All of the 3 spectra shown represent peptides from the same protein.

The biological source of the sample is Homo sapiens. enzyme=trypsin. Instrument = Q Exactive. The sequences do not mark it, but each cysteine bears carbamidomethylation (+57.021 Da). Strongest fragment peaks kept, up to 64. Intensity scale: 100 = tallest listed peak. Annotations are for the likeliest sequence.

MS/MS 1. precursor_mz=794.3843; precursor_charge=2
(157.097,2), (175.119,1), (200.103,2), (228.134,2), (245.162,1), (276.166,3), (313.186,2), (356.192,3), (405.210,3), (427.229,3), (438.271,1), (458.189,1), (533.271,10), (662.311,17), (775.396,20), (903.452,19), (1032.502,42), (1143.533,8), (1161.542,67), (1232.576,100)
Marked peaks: 175.119 is y1 +R, 276.166 is y2 +T, 405.210 is y3 +E, 533.271 is y4 +Q, 662.311 is y5 +E, 775.396 is y6 +L, 903.452 is y7 +Q, 1032.502 is y8 +E, 1161.542 is y9 +E, 1232.576 is y10 +A, 157.097 is b1 +[+43.0058]-L, 228.134 is b2 +A, 356.192 is b3 +Q, 427.229 is b4 +A, 1143.533 is y9-18, 200.103 is internal AQ, 458.189 is internal QAEE
Peptide: [+43.0058]-LAQAEEQLEQETR
Probability: 0.85

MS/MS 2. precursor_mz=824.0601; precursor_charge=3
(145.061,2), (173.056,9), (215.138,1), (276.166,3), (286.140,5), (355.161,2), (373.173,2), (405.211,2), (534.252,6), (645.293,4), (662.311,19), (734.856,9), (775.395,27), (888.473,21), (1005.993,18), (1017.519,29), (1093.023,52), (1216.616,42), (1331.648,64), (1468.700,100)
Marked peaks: 276.166 is y2 +TR, 405.211 is y3 +E, 534.252 is y4 +E, 662.311 is y5 +Q, 775.395 is y6 +L, 888.473 is y7 +L, 1017.519 is y8 +E, 1216.616 is y10 +AQ, 1331.648 is y11 +D, 1468.700 is y12 +H, 734.856 is y12^2, 1005.993 is y17^2, 1093.023 is y19^2 +SS, 173.056 is b1 +[+43.0058]-E, 286.140 is b2 +L, 373.173 is b3 +S, 355.161 is b3-18, 145.061 is a1
Peptide: [+43.0058]-ELSSTEAQLHDAQELLQEETR
Probability: 0.85

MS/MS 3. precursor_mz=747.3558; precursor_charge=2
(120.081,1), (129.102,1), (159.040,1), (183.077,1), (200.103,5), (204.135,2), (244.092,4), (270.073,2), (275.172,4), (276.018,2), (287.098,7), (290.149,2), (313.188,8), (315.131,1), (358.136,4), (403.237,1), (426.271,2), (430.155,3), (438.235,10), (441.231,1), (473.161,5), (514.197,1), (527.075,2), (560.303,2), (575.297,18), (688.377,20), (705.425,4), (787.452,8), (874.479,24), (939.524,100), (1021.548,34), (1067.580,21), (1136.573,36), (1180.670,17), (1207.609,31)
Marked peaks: 204.135 is y2 +GK, 275.172 is y3 +A, 438.235 is y4 +Y, 575.297 is y5 +H, 688.377 is y6 +L, 787.452 is y7 +V, 874.479 is y8 +S, 1021.548 is y9 +F, 1136.573 is y10 +D, 1207.609 is y11 +A, 159.040 is b1 +[+43.0058]-D, 287.098 is b2 +Q, 358.136 is b3 +A, 473.161 is b4 +D, 129.102 is y1-18, 270.073 is b2-17, 200.103 is internal QA, 315.131 is internal QAD, 120.081 is immonium F
Peptide: [+43.0058]-DQADFSVLHYAGK
Probability: 0.85

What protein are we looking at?
Myosin-14 (MYH14, Q7Z406).